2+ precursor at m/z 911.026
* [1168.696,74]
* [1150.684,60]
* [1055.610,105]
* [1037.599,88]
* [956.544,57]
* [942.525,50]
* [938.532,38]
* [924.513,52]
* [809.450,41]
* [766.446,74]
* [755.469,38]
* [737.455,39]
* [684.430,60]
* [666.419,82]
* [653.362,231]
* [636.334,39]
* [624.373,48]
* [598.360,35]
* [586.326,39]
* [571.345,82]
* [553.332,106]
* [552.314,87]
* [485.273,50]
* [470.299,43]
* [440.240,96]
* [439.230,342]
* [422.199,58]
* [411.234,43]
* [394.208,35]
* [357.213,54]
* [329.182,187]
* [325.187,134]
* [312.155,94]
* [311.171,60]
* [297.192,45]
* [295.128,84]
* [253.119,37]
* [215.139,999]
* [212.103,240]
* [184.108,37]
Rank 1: LLSGVTIASGGVLPNINPV, 0.99
Modified residues: none
Monoisotopic mass: 1820.0407 Da
Intensity explained: 81%
Backbone bonds with an ion: 9 of 18
Precursor neutral mass: 1820.037 Da
Order not fixed by the main ion series: L1-V5, S9-G11, P14-I16, P18-V19
Ion assignments:
y_2: 215.139
PNIN internal: 439.230
PN internal: 212.103
y_6: 653.362
y_3: 329.182
LPN internal: 325.187
b_6-18: 553.332
b_12: 1055.610
y_3-17: 312.155
b_12-18: 1037.599
b_6: 571.345
b_7-18: 666.419
b_13: 1168.696
y_7: 766.446
y_3-18: 311.171
b_7: 684.430
b_13-18: 1150.684
b_11: 956.544
LSGV internal: 357.213
b_5: 470.299
y_6-17: 636.334
b_8-18: 737.455
b_11-18: 938.532
b_8: 755.469
PN-28 internal: 184.108

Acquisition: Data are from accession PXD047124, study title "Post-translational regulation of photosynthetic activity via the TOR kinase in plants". The sample material stems from Nicotiana benthamiana. Sample details: material: leaf; treatment: AZD-8055 (TOR inhibitor); dose: 10 µM. Protease: trypsin. Instrument: Q Exactive (fragmentation by HCD).